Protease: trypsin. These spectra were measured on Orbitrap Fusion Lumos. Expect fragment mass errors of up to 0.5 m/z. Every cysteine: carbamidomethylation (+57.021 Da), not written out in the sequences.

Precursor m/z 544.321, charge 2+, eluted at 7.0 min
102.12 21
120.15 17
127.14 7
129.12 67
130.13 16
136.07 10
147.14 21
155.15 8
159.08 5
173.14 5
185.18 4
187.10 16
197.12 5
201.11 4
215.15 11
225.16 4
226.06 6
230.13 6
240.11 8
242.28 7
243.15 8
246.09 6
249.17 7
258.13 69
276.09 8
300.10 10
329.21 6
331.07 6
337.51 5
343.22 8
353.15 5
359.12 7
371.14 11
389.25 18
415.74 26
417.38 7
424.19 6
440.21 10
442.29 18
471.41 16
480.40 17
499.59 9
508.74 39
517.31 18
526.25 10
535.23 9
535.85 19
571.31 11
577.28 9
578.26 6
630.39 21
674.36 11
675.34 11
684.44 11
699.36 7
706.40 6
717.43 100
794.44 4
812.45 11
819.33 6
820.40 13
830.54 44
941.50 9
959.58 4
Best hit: AGELSLKLEK (99%)
Explained intensity: 62%; Observed mass: 1086.627 Da
Peak identities:
717.43	y6
258.13	b3
129.12	b2
830.54	y7
508.74	y9²⁺
415.74	y7²⁺
630.39	y5
147.14	y1
389.25	y3
517.31	y4
480.40	y8²⁺
471.41	b9²⁺ or y8-H2O²⁺
571.31	b6
812.45	b8
371.14	b4
440.21	b5-H2O
535.23	precursor-H2O²⁺
941.50	b9
276.09	y2
343.22	a4
240.11	b3-H2O
699.36	b7
230.13	a3
353.15	b4-H2O
959.58	y8
794.44	b8-H2O